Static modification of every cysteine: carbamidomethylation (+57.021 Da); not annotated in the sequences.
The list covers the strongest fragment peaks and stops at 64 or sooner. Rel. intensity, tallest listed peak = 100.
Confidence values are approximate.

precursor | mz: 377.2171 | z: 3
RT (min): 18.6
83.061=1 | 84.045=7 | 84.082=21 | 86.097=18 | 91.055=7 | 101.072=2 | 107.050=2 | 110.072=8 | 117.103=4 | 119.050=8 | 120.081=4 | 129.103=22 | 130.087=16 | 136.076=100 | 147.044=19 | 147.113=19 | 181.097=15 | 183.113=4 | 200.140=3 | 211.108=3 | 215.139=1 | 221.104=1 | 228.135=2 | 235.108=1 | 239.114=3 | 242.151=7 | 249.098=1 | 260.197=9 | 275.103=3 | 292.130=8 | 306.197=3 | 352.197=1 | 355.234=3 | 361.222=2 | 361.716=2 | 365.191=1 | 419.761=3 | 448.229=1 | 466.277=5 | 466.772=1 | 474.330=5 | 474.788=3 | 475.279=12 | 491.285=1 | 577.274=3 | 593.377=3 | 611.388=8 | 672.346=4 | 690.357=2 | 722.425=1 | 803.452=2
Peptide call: YQVQHTILK - 99%
Formula: C52H84N14O14
Calculated monoisotopic mass: 1128.6291 Da
Precursor error: +0.3 ppm
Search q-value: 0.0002
Neutral mass: 1128.629 Da
Annotated peaks:
imm Q-NH3: 84.045
imm K-NH3: 84.082
imm L/I: 86.097
imm Q: 101.072
imm H: 110.072
y_1-H2O: 129.103
y_1-NH3: 130.087
imm Y: 136.076
y_1: 147.113
internal-QV-CO: 200.140
internal-TI: 215.139
internal-HT-H2O: 221.104
internal-QV: 228.135
internal-HT: 239.114
y_2: 260.197
b_2-NH3: 275.103
b_2: 292.130
y_5++: 306.197
internal-HTI: 352.197
y_6-H2O++: 361.222
y_6-NH3++: 361.716
internal-VQH: 365.191
y_7++: 419.761
y_4: 474.330
y_8-H2O++: 474.788
y_8-NH3++: 475.279
y_5-H2O: 593.377
y_5: 611.388
y_6-NH3: 722.425

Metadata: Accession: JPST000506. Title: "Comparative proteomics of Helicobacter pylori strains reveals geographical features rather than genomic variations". Experimental condition: organism: Helicobacter pylori. Peptides were produced with trypsin as the protease.